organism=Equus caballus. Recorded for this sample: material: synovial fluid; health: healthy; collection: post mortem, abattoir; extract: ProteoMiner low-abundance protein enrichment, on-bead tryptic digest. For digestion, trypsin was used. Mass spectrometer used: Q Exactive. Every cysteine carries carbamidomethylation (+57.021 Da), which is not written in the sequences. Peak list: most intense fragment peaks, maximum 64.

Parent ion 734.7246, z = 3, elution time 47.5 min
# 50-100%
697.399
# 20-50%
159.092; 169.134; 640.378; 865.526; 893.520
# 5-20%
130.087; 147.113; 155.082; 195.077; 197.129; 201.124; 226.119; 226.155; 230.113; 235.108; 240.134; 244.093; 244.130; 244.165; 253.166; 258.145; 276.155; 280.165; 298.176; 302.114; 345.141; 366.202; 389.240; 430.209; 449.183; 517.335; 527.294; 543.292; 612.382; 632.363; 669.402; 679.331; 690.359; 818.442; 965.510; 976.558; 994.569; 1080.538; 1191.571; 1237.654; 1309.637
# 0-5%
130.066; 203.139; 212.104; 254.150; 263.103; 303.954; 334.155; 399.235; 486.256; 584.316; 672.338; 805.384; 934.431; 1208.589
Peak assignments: {"y1 +K": 147.113, "y2 +E": 276.155, "y3 +L": 389.240, "y4 +K": 517.335, "y5 +D": 632.363, "y6 +W": 818.442, "y7 +F": 965.510, "y8 +D": 1080.538, "y9 +Q": 1208.589, "y10 +T": 1309.637, "b3 +LRE": 399.235, "b4 +Q": 527.294, "b5 +L": 640.378, "b6 +G": 697.399, "b8 +PV": 893.520, "b9 +T": 994.569, "b11 +QD": 1237.654, "y1-NH3": 130.087, "y2-H2O": 258.145, "y9-NH3": 1191.571, "b2-NH3": 253.166, "b9-H2O": 976.558, "a5": 612.382, "a6": 669.402, "a8": 865.526, "int. GP": 155.082, "int. PV-CO": 169.134, "int. PV": 197.129, "int. VT": 201.124, "int. TQ-H2O": 212.104, "int. TQ": 230.113, "int. DF-CO": 235.108, "int. QD": 244.093, "int. DK": 244.130, "int. GPV": 254.150, "int. DF": 263.103, "int. PVT-H2O": 280.165, "int. PVT": 298.176, "int. WD": 302.114, "int. FW": 334.155, "int. TQD": 345.141, "int. WDK": 430.209, "int. DFW": 449.183, "int. DKLE": 486.256, "int. WDKL": 543.292, "immonium W": 159.092}
Hits: {"LREQLGPVTQDFWDKLEK": 0.99}
Calculated monoisotopic mass: 2201.1481 Da | Precursor error: +1.8 ppm | Explained intensity: 88% | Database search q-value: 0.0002 | Organism: Equus caballus | Measured neutral mass: 2201.152 Da